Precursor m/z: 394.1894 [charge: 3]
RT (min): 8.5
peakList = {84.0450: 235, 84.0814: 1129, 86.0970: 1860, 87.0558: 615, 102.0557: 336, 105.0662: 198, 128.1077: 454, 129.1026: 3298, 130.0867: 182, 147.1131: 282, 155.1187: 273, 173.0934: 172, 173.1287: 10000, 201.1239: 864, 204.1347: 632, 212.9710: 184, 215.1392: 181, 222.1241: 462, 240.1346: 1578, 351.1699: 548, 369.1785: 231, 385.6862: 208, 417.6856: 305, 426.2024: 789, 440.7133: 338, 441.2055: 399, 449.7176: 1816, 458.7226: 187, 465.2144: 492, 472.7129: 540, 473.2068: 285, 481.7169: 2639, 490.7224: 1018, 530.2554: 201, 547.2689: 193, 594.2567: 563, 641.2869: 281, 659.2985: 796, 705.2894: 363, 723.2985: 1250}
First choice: SIEKEENM[Oxidation]GK (99%)
Modified residues: oxidation on M8
Monoisotopic mass: 1179.5442 Da
Explained intensity: 79%
Source protein: 15-hydroxyprostaglandin dehydrogenase [NAD(+)] (HPGD, Q3T0C2)
Position in protein: 193-202
Measured neutral mass: 1179.546 Da
Residues whose order the peaks leave open: none
Fragment matches: y1 (147.1131); y2 (204.1347); y3 (351.1699); y4 (465.2144); y5 (594.2567); y6 (723.2985); y7^2 (426.2024); y8^2 (490.7224); y9^2 (547.2689); b2 (201.1239); y1-H2O (129.1026); y1-NH3 (130.0867); y5-CH4SO (530.2554); y6-CH4SO (659.2985); y6-H2O (705.2894); y7-NH3^2 (417.6856); y8-CH4SO^2 (458.7226); y8-H2O^2 (481.7169); a2 (173.1287); imm E-H2O (84.0450); imm K-NH3 (84.0814); imm L/I (86.0970); imm N (87.0558); imm E (102.0557)

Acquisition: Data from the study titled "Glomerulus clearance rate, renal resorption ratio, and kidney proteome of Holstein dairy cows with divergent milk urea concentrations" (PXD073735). The sample was taken from Bos taurus. The sample: strain: German Holstein; material: kidney cortex and medulla; medium: total mixed ration, 15% crude protein. Protein cleavage by trypsin. The experiment used Q Exactive HF as its mass spectrometer.